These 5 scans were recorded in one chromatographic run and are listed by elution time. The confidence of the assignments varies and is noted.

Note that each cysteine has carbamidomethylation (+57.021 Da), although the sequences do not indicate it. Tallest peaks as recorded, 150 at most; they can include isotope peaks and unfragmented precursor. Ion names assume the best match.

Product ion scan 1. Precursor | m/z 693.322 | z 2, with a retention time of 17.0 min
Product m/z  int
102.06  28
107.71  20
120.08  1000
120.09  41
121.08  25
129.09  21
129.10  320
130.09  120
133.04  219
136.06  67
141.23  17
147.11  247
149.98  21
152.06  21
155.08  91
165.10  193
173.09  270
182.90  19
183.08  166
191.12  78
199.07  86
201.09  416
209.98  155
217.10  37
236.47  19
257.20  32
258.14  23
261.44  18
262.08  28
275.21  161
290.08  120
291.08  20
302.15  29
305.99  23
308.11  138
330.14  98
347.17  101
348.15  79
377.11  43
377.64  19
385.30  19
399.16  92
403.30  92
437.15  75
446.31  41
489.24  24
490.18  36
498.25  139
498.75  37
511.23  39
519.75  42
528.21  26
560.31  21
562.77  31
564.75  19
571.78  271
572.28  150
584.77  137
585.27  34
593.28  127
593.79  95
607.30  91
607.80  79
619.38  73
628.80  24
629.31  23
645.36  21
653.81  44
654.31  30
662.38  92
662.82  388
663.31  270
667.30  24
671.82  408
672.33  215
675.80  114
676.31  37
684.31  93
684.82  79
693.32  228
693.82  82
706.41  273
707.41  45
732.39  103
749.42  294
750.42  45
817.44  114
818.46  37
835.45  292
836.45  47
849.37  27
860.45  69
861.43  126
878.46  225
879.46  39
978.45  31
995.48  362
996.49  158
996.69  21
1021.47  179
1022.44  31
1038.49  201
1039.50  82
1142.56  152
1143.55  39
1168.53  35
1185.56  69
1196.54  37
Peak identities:
120.08: immonium F
201.09: b2
129.10: y1-H2O
749.42: y6
173.09: a2
147.11: y1
693.32: precursor²⁺
878.46: y7
133.04: immonium C(cam)
1038.49: y8
1021.47: y8-NH3
183.08: b2-H2O
275.21: y2
308.11: internal FC
584.77: y9-NH3²⁺
593.28: y9²⁺
861.43: y7-NH3
290.08: internal CE
130.09: y1-NH3
732.39: y6-NH3
330.14: b3-H2O
593.79: y9²⁺ isotope
684.31: precursor-H2O²⁺
662.38: y5
693.82: precursor²⁺ isotope
1039.50: y8 isotope
348.15: b3
684.82: precursor-H2O²⁺ isotope
437.15: internal FCE
860.45: y7-H2O
1185.56: y9
750.42: y6 isotope
377.11: internal CES
519.75: y8²⁺
446.31: y3
879.46: y7 isotope
511.23: y8-NH3²⁺
490.18: b4-H2O
1168.53: y9-NH3
585.27: y9-NH3²⁺ isotope
257.20: y2-H2O
102.06: a1
262.08: internal CE-CO
121.08: immonium F isotope
628.80: y10²⁺
629.31: y10²⁺ isotope
645.36: y5-NH3
291.08: internal CE isotope
Interpretation: EAFCESSEK(carb)KK (prob. 0.70)

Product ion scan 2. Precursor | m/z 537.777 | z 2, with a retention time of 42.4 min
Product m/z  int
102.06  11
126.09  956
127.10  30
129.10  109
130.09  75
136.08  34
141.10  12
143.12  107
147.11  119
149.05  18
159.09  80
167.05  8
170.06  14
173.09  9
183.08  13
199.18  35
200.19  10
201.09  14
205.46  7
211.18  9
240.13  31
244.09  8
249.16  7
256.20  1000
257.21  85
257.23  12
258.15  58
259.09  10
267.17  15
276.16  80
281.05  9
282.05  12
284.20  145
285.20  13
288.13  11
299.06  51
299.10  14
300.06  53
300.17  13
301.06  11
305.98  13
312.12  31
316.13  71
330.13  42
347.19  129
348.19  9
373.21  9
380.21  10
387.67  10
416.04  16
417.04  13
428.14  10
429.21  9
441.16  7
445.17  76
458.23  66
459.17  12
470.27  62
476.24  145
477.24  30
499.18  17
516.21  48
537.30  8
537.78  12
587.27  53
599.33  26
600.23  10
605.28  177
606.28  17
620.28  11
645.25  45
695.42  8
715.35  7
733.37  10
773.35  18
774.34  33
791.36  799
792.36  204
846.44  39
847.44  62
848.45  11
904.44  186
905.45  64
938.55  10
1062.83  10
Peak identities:
256.20: a2
126.09: immonium K(ac)-NH3
791.36: y6
792.36: y6 isotope
904.44: y7
605.28: y5
476.24: y4
284.20: b2
347.19: y3
147.11: y1
129.10: y1-H2O
143.12: a1
257.21: a2 isotope
159.09: immonium W
276.16: y2
445.17: internal WEE
130.09: y1-NH3
316.13: internal WE
458.23: y4-H2O
905.45: y7 isotope
470.27: b3
258.15: y2-H2O
587.27: y5-H2O
516.21: internal WEEA
330.13: internal EEA
774.34: y6-NH3
312.12: internal EEA-H2O
127.10: immonium K(ac)-NH3 isotope
477.24: y4 isotope
773.35: y6-H2O
606.28: y5 isotope
267.17: b2-NH3
201.09: internal EA
183.08: internal EA-H2O
300.17: internal LW
285.20: b2 isotope
459.17: internal EEAE
537.78: precursor²⁺
102.06: immonium E
288.13: internal WE-CO
259.09: internal EE
387.67: y6-NH3²⁺
173.09: internal EA-CO
429.21: internal LWE
348.19: y3 isotope
Interpretation: K(ac)LWEEAEK (prob. 0.60) or (ac)-KLWEEAEK (prob. 0.30)

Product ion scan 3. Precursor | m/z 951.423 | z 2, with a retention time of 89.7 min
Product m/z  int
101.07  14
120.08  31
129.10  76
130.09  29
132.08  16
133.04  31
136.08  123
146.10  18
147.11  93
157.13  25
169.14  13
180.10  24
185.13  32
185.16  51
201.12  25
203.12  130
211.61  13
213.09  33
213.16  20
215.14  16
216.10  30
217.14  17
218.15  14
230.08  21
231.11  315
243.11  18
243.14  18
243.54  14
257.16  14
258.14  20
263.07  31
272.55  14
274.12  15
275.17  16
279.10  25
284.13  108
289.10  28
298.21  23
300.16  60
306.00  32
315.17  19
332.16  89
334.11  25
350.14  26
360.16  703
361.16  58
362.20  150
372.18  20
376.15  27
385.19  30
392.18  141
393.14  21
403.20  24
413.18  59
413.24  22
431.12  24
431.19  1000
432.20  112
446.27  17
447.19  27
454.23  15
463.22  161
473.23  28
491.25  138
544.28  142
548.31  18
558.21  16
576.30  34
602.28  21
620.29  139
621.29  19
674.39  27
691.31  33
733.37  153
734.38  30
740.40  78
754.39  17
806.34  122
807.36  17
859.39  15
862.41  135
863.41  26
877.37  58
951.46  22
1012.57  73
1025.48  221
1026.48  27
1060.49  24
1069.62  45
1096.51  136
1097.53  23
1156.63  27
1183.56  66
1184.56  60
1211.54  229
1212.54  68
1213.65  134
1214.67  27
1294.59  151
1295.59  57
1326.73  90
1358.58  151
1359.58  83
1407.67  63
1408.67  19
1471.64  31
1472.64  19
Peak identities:
431.19: b4
360.16: b3
231.11: b2
1211.54: y10
1025.48: y8
733.37: y6
1358.58: y11
1294.59: y11-CH4SO
362.20: y3
544.28: b5
620.29: y5
491.25: y4
1096.51: y9
862.41: y7
203.12: a2
136.08: immonium Y
806.34: b7
432.20: b4 isotope
147.11: y1
332.16: a3
1359.58: y11 isotope
129.10: y1-H2O
1212.54: y10 isotope
413.18: b4-H2O
361.16: b3 isotope
877.37: b8
1295.59: y11-CH4SO isotope
691.31: b6
185.13: internal AL
263.07: internal M(ox)D
120.08: immonium F
734.38: y6 isotope
216.10: internal SQ
130.09: y1-NH3
473.23: y4-H2O
1026.48: y8 isotope
376.15: internal LM(ox)D
863.41: y7 isotope
334.11: internal M(ox)DA
157.13: internal AL-CO
403.20: a4
602.28: y5-H2O
258.14: y2-NH3
146.10: a1
243.14: internal EL
215.14: internal EL-CO
275.17: y2
101.07: immonium Q
257.16: y2-H2O
Interpretation: (+26)-FGEALM(ox)DAYELEESQK (prob. 0.90)

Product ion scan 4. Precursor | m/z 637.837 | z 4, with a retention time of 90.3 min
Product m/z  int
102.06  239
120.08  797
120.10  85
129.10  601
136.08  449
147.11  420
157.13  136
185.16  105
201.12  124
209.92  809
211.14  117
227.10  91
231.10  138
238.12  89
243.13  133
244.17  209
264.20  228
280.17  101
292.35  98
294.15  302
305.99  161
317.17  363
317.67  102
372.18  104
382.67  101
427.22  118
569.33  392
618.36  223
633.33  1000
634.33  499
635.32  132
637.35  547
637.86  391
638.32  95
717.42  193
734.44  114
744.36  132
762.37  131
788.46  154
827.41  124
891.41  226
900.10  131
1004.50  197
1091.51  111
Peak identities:
633.33: y5
129.10: y1-H2O
634.33: y5 isotope
136.08: immonium Y
147.11: y1
569.33: y5-CH4SO
317.17: y5²⁺
294.15: y2
102.06: immonium E
891.41: y7
618.36: b6
1004.50: y8
717.42: b7
788.46: b8
243.13: internal LE
744.36: y6-H2O
762.37: y6
201.12: internal SL
427.22: internal PSLE
1091.51: y9
372.18: internal LEE
317.67: y5²⁺ isotope
227.10: internal EP
Interpretation: IKGYGVVAPSLEELSLEEPEIM(ox)K selected as M+1 (prob. 0.90)

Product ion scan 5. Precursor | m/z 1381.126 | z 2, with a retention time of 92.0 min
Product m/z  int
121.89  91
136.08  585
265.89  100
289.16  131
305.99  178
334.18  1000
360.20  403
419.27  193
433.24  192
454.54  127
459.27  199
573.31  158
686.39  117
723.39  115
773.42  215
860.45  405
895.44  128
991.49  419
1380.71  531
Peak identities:
334.18: b3
136.08: immonium Y
991.49: y9
860.45: y8
360.20: y3
773.42: y7
459.27: y4
433.24: internal GYIV
573.31: y5
289.16: y2
686.39: y6
Interpretation: IGYIVAN(deam)GQM(ox)DDFDDVMSSLNVANR (prob. 0.85)

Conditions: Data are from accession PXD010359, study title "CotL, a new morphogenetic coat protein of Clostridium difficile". The biological material was derived from Clostridioides difficile 630. The sample: strain: 630; material: spores; extract: total spore proteins, urea 8 M. enzyme=trypsin. These are HCD spectra acquired on Q Exactive HF.